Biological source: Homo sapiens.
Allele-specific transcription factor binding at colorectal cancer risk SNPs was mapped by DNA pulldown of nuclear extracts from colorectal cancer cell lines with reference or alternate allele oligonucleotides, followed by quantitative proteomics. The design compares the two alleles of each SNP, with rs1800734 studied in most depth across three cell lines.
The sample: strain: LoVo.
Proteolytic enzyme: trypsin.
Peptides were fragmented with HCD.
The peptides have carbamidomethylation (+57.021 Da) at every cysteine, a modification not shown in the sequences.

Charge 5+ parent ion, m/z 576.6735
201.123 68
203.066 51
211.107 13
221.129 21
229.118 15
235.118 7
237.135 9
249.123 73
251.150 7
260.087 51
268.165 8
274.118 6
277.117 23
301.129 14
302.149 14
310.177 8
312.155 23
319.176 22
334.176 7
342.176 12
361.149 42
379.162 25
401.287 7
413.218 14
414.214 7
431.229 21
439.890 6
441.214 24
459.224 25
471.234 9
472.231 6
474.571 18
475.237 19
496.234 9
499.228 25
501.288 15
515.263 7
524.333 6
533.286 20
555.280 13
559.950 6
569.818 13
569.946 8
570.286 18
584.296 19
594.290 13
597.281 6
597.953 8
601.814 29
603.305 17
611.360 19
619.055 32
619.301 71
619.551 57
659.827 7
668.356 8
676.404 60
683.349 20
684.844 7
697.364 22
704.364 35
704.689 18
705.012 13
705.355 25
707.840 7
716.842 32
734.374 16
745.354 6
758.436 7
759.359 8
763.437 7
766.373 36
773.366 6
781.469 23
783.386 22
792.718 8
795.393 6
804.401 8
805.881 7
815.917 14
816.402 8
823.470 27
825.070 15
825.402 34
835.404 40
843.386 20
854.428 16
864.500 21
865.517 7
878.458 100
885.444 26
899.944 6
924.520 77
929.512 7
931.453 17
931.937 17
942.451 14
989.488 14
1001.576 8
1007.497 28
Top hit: SDGFPTYHLACVVDDHHM(+15.99)GISHVLR (99%)
Mods: oxidation on M18
Error: +1.1 ppm
Bonds covered: 16 of 24
Source protein: Nondiscriminating glutamyl-tRNA synthetase EARS2, mitochondrial (EARS2, Q5JPH6)
Organism: Homo sapiens
Ions assigned:
203.066: b2
260.087: b3
766.373: y13^2
825.402: y21^3+i
716.842: y12^2
601.814: y10^2
781.469: y7
533.286: y9^2
611.360: y5
704.689: y18^3
931.453: y16^2
734.374: y13-64^2
501.288: y9-64^2
825.070: y21^3
815.917: y14^2
569.818: y10-64^2
310.177: y8^3
792.718: y20^3
707.840: y12-18^2
684.844: y12-64^2
524.333: y4
439.890: y11^3